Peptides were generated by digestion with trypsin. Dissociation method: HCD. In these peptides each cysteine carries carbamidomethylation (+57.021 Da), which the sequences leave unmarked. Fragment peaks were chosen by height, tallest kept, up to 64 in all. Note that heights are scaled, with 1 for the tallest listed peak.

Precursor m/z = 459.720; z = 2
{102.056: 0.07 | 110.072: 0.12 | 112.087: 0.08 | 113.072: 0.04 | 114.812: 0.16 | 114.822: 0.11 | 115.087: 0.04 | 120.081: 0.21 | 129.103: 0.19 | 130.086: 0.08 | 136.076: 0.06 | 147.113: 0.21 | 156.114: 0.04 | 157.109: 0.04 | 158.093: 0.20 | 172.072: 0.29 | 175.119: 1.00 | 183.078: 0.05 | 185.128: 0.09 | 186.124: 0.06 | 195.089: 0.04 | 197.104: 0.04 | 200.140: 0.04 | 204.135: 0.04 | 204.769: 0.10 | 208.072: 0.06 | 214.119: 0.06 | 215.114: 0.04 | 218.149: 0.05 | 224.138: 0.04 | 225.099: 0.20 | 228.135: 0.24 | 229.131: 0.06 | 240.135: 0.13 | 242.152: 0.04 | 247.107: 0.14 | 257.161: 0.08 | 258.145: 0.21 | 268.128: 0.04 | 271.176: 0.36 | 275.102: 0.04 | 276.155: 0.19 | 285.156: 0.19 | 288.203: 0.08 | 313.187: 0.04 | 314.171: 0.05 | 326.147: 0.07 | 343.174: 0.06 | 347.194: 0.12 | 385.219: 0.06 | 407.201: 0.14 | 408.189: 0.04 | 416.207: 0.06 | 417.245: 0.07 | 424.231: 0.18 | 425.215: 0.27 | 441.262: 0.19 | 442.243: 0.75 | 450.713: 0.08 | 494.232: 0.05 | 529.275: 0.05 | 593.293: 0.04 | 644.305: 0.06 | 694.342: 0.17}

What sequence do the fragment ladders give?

Precursor neutral mass is 917.425 Da (m/z 459.720, charge state 2+).

y series read C-terminus first; origin at water plus a proton (19.018):
y1 147.113: +128.095 = K
y2 276.155: +129.042 = E
y4 593.293: +317.138 = a gap (could be M + W, in either order)
y5 694.342: +101.049 = T
Whole peptide (MH+) minus the last y ion: 224.09 = a gap (could be H + S, in either order)

Starting from a proton (1.007), the b series reads from the N-terminus:
b2 225.099: +224.092 = a gap (could be H + S, in either order)
b3 326.147: +101.048 = T
b4 425.215: +99.068 = V
MH+ minus water minus the last b ion: 475.21 = an unread stretch

The complement of y 276.155 lies 218.07 from b 425.215: a gap (could be A + M(+15.99), or M + S, in either order)

Result: [gap 224.092]TV[gap 218.07]EK, incomplete where a mass is shown.

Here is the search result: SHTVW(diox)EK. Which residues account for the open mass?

224.092 = SH (calculated 224.091)
218.07 = W(diox) (calculated 218.069)
Calculated mass 917.424 Da; observed 917.425 Da.

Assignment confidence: 90%
What each peak is: b4 425.215, y2-H2O 258.145, y1 147.113, b2 225.099, y1-H2O 129.103, y2 276.155, y5 694.342, b4-H2O 407.201, imm H 110.072, parent-H2O^2 450.713, y1-NH3 130.086, imm E 102.056, b3 326.147, y6^2 416.207, a2 197.104, y4 593.293